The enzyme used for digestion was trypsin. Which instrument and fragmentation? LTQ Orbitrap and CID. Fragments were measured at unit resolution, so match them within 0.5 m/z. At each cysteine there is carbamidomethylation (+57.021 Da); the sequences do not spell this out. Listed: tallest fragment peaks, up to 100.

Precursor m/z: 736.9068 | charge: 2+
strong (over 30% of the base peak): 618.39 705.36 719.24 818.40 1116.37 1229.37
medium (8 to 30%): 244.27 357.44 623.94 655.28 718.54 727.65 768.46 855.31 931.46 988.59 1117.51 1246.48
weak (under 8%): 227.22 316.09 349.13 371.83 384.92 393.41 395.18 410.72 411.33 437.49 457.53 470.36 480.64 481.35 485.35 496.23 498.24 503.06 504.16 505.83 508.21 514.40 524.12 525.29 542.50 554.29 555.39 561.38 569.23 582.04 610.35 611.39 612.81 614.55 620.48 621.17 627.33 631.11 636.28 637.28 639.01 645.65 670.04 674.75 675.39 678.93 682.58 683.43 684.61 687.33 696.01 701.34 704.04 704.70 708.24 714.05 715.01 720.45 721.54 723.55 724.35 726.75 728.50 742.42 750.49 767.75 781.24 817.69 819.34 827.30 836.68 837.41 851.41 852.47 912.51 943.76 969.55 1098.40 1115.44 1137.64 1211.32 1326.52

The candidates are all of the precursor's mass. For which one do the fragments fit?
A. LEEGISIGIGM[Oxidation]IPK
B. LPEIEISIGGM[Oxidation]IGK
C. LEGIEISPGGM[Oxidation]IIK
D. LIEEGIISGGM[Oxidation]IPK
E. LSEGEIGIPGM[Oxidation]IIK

D

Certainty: very strong, 99%
Labelled peaks: y2 at 244.27 | y3 at 357.44 | b4 at 485.35 | y4 at 504.16 | b5-H2O at 524.12 | y5 at 561.38 | y6 at 618.39 | y12²⁺ at 623.94 | a6 at 627.33 | b6-H2O at 637.28 | b6 at 655.28 | y7-H2O at 687.33 | y7 at 705.36 | prec-H2O²⁺ at 727.65 | b7-H2O at 750.49 | b7 at 768.46 | y8 at 818.40 | y8+i at 819.34 | b8-H2O at 837.41 | b8 at 855.31 | b9 at 912.51 | y9 at 931.46 | b10 at 969.55 | y10 at 988.59 | b11-H2O at 1098.40 | b11 at 1116.37 | b12 at 1229.37 | y12 at 1246.48 | b13 at 1326.52